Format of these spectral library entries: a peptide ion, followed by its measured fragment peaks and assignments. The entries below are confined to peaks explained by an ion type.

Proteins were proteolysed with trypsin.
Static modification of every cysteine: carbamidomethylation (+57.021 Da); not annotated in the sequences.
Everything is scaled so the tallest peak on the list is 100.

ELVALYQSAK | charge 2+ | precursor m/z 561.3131
84.045 24 E-H2O immonium
84.081 23 K-NH3 immonium
86.097 100 L/I immonium
102.055 8 a1+
129.103 37 y1-H2O+
130.087 17 y1-NH3+
136.076 46 Y immonium
147.113 26 y1+
185.165 8 int LV-CO
201.124 5 y2-NH3+
213.160 18 int LV
215.139 44 a2+
225.123 7 b2-H2O+
243.134 26 b2+
305.183 6 y3+
324.192 16 b3-H2O+
395.229 5 b4-H2O+
596.303 25 y5+
709.384 25 y6+
780.430 37 y7+
879.493 6 y8+
Confidence: very strong, 99%

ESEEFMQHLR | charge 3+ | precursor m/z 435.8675
101.071 11 Q immonium
102.055 41 a1+
104.053 11 M immonium
110.072 24 H immonium
120.081 100 F immonium
158.093 9 y1-NH3+
175.119 56 y1+
189.088 11 a2+
199.072 20 b2-H2O+
288.204 23 y2+
328.115 7 b3-H2O+
342.685 22 y5++
379.209 37 int QHL
416.216 18 y6++
425.262 46 y3+
471.735 16 y7-H2O++
553.321 41 y4+
684.361 20 y5+
831.426 8 y6+
Confidence: very strong, 99%

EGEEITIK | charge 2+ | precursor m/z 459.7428
84.045 64 E-H2O immonium
84.081 16 K-NH3 immonium
86.097 33 L/I immonium
102.056 63 a1+
129.103 23 y1-H2O+
130.086 44 y1-NH3+
147.113 100 y1+
159.076 8 a2+
169.061 39 b2-H2O+
187.071 13 b2+
187.144 20 int IT-CO
197.128 3 int IT-H2O
215.138 13 int IT
241.082 36 int EE-H2O
242.187 4 y2-H2O+
259.093 14 int EE
260.197 35 y2+
298.103 30 b3-H2O+
357.706 3 y6-H2O++
361.245 95 y3+
427.147 18 b4-H2O+
474.330 38 y4+
585.360 9 y5-H2O+
603.373 20 y5+
Confidence: very strong, 99%